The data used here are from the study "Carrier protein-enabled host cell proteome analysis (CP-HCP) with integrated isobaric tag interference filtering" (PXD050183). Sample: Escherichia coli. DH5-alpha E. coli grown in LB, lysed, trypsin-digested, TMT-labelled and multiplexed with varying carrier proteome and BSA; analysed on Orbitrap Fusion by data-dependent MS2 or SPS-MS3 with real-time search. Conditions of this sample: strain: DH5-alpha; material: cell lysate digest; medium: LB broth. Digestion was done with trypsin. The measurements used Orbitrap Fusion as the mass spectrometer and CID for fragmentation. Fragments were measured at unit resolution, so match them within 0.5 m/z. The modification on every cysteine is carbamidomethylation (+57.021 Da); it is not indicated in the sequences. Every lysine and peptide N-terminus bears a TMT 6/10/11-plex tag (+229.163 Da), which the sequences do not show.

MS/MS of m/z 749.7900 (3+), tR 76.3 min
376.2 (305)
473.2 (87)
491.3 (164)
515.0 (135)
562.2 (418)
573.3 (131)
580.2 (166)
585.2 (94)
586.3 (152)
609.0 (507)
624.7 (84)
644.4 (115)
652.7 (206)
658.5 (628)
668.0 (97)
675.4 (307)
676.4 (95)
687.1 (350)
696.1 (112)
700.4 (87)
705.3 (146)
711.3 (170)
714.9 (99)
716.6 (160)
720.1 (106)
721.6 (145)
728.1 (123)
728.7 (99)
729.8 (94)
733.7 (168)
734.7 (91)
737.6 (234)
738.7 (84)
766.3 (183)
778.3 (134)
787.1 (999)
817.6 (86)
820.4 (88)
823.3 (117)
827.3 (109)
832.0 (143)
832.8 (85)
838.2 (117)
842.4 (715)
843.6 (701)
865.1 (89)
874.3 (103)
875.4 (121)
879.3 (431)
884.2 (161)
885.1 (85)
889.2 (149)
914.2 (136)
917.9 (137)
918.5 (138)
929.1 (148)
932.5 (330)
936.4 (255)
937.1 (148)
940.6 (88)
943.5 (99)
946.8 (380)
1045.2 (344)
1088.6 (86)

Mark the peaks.
376.2  y1
491.3  y2
562.2  y3
675.4  y4
875.4  y6
932.5  y7
1088.6  y9
700.4  b2
515.0  b5++
609.0  b7++
658.5  b8++
687.1  b9++
787.1  b11++
843.6  b12++
879.3  b13++
936.4  b14++
676.4  y4 isotope

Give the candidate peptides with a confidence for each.
1) KITLNMGVGEAIADK (prob. 99%)

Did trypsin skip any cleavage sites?
Yes: after K1 (1 in all).

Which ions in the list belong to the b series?
b2, b5, b7, b8, b9, b11, b12, b13 and b14.

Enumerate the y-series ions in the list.
y1, y2, y3, y4, y6, y7 and y9.

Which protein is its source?
Large ribosomal subunit protein uL5 (rplE, P62401), residues 33 to 47.